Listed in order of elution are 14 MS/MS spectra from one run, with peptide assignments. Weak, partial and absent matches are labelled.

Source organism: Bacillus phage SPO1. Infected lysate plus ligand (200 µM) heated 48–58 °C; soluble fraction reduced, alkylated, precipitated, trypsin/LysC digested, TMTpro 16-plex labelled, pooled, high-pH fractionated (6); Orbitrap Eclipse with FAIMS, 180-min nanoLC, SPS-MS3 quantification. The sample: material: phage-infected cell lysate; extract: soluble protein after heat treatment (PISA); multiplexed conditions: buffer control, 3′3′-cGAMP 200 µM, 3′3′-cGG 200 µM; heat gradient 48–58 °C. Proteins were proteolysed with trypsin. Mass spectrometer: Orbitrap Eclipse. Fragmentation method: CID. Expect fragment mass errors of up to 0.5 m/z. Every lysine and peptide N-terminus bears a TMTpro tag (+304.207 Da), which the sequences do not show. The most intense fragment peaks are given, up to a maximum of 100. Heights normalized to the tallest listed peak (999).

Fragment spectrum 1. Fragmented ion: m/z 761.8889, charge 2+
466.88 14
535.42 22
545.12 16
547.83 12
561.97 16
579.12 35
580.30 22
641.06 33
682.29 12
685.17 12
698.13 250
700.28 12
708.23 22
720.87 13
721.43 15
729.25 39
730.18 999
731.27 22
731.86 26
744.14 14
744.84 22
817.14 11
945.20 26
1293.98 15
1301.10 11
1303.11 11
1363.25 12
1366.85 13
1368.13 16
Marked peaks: -
Proposed peptide: M[Oxidation]M[Oxidation]TEDQK
Confidence: very low

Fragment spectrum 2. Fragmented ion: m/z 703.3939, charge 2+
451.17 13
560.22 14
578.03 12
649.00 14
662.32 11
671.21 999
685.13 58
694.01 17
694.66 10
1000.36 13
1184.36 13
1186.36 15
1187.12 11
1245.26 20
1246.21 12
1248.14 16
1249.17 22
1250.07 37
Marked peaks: y1 +K at 451.17
Proposed peptide: TTAEM[Oxidation]TK
Confidence: low

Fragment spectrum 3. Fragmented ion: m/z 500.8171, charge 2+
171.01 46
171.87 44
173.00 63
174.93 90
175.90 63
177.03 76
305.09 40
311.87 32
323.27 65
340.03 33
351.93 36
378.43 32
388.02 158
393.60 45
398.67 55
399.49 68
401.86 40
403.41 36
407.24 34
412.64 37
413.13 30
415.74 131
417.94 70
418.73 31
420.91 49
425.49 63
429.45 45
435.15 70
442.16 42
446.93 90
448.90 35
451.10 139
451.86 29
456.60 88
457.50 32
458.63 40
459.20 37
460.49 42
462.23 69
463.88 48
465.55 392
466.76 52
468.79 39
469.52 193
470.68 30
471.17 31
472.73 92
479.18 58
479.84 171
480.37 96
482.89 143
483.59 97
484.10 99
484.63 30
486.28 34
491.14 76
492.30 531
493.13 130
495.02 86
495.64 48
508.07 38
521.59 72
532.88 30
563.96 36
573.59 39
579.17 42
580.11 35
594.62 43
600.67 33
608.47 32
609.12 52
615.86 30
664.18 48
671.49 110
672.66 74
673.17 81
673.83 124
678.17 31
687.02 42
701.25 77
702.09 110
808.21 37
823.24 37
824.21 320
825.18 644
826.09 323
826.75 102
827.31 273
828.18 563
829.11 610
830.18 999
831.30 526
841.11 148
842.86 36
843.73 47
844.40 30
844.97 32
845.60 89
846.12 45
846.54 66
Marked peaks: -
Proposed peptide: not identified

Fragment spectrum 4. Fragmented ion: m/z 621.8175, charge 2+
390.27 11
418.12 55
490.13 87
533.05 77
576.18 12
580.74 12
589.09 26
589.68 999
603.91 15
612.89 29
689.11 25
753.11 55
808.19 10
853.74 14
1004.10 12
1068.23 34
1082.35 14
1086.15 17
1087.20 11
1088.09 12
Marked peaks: y4 at 490.13, b4 at 753.11, b7 +LSD at 1068.23, b2-H2O at 533.05, prec-H2O^2 at 612.89
Proposed peptide: M[Oxidation]VSDLSDR
Confidence: very low

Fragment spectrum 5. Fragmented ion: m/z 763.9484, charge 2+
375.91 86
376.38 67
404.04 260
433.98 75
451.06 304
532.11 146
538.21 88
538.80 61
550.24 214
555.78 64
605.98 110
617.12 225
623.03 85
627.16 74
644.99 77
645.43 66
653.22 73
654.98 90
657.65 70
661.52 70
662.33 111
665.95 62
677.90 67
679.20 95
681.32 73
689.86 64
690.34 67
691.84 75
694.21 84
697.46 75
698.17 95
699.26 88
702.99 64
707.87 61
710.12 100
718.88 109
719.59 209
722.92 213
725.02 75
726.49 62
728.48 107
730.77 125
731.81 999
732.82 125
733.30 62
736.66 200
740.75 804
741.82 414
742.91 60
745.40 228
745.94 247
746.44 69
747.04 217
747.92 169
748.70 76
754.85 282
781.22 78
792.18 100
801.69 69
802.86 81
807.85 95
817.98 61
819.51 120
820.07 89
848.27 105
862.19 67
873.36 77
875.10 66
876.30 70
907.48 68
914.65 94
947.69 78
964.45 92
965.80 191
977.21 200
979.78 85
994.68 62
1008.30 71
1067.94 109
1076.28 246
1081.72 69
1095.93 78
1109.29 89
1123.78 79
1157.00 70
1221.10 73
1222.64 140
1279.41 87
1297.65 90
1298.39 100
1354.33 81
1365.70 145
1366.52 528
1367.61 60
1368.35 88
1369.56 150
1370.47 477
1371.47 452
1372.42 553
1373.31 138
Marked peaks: -
Proposed peptide: no reliable match

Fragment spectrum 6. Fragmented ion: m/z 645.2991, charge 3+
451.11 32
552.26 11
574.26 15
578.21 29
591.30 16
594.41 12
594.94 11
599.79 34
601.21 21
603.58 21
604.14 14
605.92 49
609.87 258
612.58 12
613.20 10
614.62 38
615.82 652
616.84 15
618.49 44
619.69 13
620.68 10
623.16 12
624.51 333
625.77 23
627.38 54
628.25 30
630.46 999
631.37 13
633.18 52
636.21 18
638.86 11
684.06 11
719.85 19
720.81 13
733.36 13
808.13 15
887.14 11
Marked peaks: -
Proposed peptide: unknown

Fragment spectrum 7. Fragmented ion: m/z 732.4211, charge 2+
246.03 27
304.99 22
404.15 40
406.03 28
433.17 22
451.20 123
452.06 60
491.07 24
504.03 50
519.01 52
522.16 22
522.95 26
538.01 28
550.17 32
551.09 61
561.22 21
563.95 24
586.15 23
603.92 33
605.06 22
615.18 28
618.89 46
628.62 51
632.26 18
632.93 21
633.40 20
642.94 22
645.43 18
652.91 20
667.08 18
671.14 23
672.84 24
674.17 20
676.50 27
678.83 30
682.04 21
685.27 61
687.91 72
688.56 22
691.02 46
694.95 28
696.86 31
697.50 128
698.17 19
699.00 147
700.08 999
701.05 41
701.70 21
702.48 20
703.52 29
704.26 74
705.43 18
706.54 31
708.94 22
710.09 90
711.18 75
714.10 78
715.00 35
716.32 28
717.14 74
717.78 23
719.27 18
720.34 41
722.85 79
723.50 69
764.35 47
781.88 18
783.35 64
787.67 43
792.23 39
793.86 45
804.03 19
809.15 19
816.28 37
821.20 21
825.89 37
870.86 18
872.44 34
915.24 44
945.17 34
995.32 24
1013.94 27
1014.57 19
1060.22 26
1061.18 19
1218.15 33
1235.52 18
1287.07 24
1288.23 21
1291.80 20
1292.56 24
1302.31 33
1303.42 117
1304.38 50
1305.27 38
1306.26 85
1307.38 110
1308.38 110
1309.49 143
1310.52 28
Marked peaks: y2 +AR at 246.03, b1 +V at 404.15
Proposed peptide: VSIIVESGEAR
Confidence: very low

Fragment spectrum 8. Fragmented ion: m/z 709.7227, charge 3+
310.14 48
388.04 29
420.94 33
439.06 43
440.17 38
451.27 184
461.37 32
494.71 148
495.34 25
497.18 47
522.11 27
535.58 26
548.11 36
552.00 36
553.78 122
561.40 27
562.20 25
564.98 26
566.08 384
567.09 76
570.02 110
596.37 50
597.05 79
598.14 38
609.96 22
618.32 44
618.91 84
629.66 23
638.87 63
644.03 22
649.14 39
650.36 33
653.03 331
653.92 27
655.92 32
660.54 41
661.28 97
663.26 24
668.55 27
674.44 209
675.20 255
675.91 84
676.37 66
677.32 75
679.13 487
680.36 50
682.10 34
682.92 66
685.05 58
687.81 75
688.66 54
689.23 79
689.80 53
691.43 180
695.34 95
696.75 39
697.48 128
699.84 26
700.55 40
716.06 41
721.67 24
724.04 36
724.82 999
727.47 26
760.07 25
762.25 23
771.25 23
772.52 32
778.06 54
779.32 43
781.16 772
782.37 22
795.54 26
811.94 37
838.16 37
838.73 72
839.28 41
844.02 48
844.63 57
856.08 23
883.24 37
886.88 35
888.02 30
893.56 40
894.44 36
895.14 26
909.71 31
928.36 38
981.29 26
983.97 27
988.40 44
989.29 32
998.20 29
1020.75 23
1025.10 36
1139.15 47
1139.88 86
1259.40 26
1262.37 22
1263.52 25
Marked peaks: y1 +K at 451.27, y2 +D at 566.08, y3 +L at 679.13, y6^2 +PLV at 494.71, b7^2 at 570.02, b8^2 +P at 618.91, b9^2 +L at 675.20, b10^2 +V at 724.82, b11^2 +L at 781.16, y3-H2O at 661.28, y2 M+1 at 567.09
Proposed peptide: M[Oxidation]TTENQNPLVLDK
Confidence: high
Formula: C79[13C]14H157N19[15N]4O30S
Calculated monoisotopic mass: 2126.1539 Da

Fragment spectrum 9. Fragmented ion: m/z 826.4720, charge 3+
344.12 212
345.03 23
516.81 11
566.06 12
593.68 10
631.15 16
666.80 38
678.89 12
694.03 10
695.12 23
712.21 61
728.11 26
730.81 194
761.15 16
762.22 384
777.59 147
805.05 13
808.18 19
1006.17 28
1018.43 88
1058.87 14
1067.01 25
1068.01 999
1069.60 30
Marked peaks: -
Proposed peptide: no reliable match

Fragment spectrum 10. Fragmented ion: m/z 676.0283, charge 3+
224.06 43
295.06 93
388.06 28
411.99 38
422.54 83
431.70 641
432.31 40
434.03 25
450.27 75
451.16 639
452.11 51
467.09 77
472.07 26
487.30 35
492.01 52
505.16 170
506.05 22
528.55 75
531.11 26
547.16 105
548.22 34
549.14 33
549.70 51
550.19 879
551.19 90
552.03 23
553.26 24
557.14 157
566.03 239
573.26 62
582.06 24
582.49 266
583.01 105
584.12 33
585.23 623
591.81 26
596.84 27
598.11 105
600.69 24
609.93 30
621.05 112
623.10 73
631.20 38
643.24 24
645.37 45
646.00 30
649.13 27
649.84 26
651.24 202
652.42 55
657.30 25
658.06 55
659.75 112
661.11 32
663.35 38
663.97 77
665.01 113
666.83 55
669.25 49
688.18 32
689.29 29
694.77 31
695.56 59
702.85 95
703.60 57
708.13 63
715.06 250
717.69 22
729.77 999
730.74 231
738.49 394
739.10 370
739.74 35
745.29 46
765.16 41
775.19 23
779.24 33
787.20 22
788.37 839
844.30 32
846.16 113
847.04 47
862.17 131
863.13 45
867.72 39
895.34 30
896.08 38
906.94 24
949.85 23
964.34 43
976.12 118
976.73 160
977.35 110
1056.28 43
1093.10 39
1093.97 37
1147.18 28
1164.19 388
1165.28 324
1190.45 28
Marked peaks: y1 +K at 451.16, y2 +V at 550.19, y3 +A at 621.05, y4 +S at 708.13, y5 +G at 765.16, y6 +P at 862.17, y6^2 at 431.70, y7^2 +A at 467.09, y11^2 at 715.06, b6 at 1093.10, b6^2 at 547.16, b7 +A at 1164.19, b7^2 at 582.49, b9^2 +PG at 659.75, b10^2 +S at 702.85, b11^2 +A at 738.49, b12^2 +V at 788.37, y6-H2O^2 at 422.54, b11-H2O^2 at 729.77, y1 M+1 at 452.11, y2 M+1 at 551.19, y6 M+1 at 863.13, b7 M+1 at 1165.28
Proposed peptide: EYYFGEAPGSAVK
Confidence: very high
Formula: C82[13C]14H142N16[15N]4O27
Calculated monoisotopic mass: 2025.0704 Da
Protein's organism: Bacillus phage

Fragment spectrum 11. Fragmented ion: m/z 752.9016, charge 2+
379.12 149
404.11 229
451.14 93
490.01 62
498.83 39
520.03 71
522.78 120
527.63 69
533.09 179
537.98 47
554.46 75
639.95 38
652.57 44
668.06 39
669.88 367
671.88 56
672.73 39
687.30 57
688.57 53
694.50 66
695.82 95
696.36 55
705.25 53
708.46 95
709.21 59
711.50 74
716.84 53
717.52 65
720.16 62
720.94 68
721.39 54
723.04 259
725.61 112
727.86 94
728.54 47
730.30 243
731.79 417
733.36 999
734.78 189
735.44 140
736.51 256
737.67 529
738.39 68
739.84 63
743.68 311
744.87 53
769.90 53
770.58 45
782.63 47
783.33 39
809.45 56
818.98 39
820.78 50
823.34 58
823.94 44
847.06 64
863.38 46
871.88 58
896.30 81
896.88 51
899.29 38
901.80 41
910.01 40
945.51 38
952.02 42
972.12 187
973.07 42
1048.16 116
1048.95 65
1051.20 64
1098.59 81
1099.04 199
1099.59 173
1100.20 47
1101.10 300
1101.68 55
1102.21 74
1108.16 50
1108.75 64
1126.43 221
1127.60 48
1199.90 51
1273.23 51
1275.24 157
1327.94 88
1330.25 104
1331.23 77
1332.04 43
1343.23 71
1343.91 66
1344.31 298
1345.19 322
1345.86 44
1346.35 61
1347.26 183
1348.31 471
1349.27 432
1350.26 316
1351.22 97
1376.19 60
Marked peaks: y3 +FGR at 379.12, y8 at 972.12, y9 +E at 1101.10, b1 +V at 404.11, b2 +E at 533.09, b3 +Y at 696.36, b4 +S at 783.33, b5 +L at 896.30, b7 +TE at 1126.43, y6-NH3 at 705.25, prec-H2O^2 at 743.68, y8 M+1 at 973.07, b7 M+1 at 1127.60
Proposed peptide: VEYSLTEFGR
Confidence: moderate

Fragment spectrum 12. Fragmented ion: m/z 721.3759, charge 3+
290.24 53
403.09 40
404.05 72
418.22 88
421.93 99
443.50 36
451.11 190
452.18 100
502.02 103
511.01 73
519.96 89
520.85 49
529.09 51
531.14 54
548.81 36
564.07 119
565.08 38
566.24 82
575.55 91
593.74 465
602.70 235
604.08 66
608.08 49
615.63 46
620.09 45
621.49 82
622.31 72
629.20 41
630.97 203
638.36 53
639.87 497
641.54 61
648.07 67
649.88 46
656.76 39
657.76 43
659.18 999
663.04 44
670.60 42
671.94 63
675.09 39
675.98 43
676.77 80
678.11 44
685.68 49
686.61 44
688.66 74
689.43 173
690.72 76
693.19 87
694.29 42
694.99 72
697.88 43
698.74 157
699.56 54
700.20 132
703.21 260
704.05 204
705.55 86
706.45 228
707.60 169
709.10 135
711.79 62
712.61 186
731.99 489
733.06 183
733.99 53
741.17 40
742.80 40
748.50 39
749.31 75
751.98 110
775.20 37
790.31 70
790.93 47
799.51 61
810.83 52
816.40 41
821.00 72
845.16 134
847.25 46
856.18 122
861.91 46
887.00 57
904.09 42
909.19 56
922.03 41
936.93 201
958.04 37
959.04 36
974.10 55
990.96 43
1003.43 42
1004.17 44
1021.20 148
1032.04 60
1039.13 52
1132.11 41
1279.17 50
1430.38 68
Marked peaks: -
Proposed peptide: no reliable match

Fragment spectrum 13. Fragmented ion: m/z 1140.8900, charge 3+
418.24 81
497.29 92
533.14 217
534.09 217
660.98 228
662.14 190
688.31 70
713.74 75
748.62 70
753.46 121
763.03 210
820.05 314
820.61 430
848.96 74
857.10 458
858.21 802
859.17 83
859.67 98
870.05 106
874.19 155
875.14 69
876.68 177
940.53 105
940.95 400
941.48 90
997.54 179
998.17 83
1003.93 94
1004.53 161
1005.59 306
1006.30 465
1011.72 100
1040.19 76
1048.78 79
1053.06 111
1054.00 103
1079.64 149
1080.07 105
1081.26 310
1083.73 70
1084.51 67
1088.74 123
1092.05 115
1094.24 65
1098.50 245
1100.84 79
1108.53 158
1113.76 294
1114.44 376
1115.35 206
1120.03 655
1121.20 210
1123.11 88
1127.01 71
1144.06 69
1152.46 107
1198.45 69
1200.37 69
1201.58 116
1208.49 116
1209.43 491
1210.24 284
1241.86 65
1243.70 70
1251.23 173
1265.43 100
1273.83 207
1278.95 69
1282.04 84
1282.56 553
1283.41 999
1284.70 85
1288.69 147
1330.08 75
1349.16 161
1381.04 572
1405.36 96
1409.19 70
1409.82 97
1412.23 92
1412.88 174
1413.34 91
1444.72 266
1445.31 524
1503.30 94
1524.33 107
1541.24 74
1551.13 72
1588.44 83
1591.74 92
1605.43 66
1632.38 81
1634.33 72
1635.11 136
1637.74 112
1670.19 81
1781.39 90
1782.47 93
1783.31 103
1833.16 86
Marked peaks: -
Proposed peptide: unassigned

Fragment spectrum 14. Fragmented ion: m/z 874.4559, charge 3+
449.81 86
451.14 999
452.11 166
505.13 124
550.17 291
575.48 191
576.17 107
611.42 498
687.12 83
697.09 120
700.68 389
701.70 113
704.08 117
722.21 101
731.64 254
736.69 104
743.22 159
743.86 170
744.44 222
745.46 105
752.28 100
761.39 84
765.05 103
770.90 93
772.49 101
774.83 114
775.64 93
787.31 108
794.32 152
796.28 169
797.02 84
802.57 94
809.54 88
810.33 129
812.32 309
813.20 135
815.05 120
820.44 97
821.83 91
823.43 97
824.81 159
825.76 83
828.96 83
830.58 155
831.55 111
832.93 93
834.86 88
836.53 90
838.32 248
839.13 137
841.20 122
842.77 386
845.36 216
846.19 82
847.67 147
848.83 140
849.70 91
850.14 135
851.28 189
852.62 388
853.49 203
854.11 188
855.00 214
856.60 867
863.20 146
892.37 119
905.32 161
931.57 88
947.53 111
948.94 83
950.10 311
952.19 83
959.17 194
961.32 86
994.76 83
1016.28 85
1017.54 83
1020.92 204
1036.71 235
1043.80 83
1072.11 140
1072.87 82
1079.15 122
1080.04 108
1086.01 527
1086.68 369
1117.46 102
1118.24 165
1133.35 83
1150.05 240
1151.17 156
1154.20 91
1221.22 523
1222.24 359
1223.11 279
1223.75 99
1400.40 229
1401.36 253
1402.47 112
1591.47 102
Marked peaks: y1 +K at 451.14, y2 +V at 550.17, y4 +DF at 812.32, y7 +SAF at 1117.46, y10^2 +PSV at 700.68, y11^2 +A at 736.69, b10^2 at 611.42, b14^2 at 796.28, b16^2 +AF at 905.32, b19^2 +DFV at 1086.01, y1 M+1 at 452.11, y4 M+1 at 813.20
Proposed peptide: TADETEGAAAPSVSAFDFVK
Confidence: very high
Formula: C104[13C]14H183N23[15N]4O39
Calculated monoisotopic mass: 2620.3518 Da